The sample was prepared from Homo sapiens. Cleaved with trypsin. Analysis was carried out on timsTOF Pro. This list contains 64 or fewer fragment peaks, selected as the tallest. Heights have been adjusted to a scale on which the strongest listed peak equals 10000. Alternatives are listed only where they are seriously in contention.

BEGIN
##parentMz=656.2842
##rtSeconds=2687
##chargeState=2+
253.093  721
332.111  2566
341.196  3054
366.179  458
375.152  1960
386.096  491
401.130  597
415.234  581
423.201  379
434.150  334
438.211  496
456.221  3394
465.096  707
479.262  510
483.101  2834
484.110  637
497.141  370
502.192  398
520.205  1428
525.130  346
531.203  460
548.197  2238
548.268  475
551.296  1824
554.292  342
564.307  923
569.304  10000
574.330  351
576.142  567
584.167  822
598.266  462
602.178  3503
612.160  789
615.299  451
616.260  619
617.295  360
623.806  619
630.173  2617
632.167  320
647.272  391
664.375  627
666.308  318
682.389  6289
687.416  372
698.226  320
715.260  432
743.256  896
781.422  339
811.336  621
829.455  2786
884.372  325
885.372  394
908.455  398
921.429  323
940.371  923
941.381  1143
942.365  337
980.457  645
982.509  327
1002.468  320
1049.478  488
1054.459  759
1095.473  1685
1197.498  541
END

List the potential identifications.
1. SEDC[Trioxidation]FILDHGK (90%)

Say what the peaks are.
341.196: y3 +HGK; 456.221: y4 +D; 569.304: y5 +L; 682.389: y6 +I; 829.455: y7 +F; 415.234: y7++; 980.457: y8 +C[Trioxidation]; 1095.473: y9 +D; 332.111: b3 +SED; 483.101: b4 +C[Trioxidation]; 630.173: b5 +F; 743.256: b6 +I; 438.211: y4-H2O; 551.296: y5-H2O; 664.375: y6-H2O; 465.096: b4-H2O; 612.160: b5-H2O; 602.178: a5; 715.260: a6; 647.272: precursor-H2O++; 253.093: internal-DH; 366.179: internal-LDH; 423.201: internal-LDHG; 479.262: internal-ILDH